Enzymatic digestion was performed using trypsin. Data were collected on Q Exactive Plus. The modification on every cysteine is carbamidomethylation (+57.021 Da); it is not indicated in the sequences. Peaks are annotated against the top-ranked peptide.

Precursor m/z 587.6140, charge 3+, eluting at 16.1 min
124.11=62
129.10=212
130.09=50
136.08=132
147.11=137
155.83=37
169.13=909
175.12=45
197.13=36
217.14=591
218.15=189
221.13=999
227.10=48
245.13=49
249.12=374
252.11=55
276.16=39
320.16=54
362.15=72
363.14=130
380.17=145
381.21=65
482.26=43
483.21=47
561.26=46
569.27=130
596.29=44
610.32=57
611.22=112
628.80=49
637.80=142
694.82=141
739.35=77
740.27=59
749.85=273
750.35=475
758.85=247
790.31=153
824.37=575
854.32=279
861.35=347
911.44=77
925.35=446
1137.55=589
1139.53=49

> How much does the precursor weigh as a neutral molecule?
1759.820 Da, obtained as 3 × (m/z − 1.00728).

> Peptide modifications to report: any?
None to report.

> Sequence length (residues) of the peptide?
It contains 15 residues.

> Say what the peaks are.
- y1 +K, 147.11
- y2 +A, 218.15
- y3 +Y, 381.21
- y4 +T, 482.26
- y5 +Q, 610.32
- y6 +E, 739.35
- y8 +TA, 911.44
- y10 +PE, 1137.55
- y10²⁺, 569.27
- y11²⁺ +H, 637.80
- y12²⁺ +N, 694.82
- y13²⁺ +Q, 758.85
- y14²⁺ +M, 824.37
- b2 +LM, 245.13
- y1-H2O, 129.10
- y1-NH3, 130.09
- y11-H2O²⁺, 628.80
- y13-H2O²⁺, 749.85
- y13-NH3²⁺, 750.35
- a2, 217.14
- internal-PE, 227.10
- internal-NH, 252.11
- internal-QNH, 380.17
- imm Y, 136.08

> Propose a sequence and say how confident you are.
LMQNHPETAEQTYAK - 99%

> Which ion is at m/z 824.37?
m/z 824.37 represents y14²⁺, namely the last 14 residues (MQNHPETAEQTYAK), charge 2+.